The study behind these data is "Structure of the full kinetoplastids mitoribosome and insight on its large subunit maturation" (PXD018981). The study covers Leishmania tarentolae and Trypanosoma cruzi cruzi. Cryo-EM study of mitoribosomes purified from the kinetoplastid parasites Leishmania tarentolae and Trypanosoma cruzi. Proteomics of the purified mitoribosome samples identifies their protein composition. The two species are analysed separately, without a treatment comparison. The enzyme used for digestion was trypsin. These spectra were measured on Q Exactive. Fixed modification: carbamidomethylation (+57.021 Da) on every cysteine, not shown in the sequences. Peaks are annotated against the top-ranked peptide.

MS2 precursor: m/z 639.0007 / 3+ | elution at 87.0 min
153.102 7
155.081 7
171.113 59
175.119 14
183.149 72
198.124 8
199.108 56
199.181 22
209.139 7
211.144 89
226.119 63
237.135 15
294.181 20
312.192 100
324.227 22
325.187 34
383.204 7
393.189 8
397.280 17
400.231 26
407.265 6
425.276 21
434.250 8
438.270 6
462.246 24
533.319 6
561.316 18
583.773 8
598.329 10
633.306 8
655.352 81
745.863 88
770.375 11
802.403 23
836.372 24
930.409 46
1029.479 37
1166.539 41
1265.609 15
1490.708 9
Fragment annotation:
- 312.192: b3
- 211.144: PI internal
- 745.863: y13++
- 655.352: y6
- 183.149: PI-CO internal
- 226.119: PQ internal
- 171.113: a2
- 199.108: b2
- 930.409: y8
- 1166.539: y10
- 1029.479: y9
- 325.187: PQV internal
- 400.231: y3
- 462.246: PQVH internal
- 802.403: y14++
- 324.227: PII internal
- 425.276: b4
- 294.181: b3-H2O
- 561.316: PQVHV internal
- 397.280: a4
- 1265.609: y11
- 237.135: VH internal
- 175.119: y1
- 770.375: y7
- 598.329: y5
- 1490.708: y13
- 633.306: y11++
- 198.124: PQ-CO internal
- 583.773: y10++
- 155.081: GP internal
- 383.204: y3-NH3
- 209.139: VH-CO internal
- 407.265: b4-H2O
- 438.270: IPQV internal
Sequence: TPIIPQVHVCDGPTPQR
Estimated probability: 99%
Modifications: only the fixed ones | Intensity explained: 93% | Bonds covered: 12 of 16 | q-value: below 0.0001 | Measured neutral mass: 1913.980 Da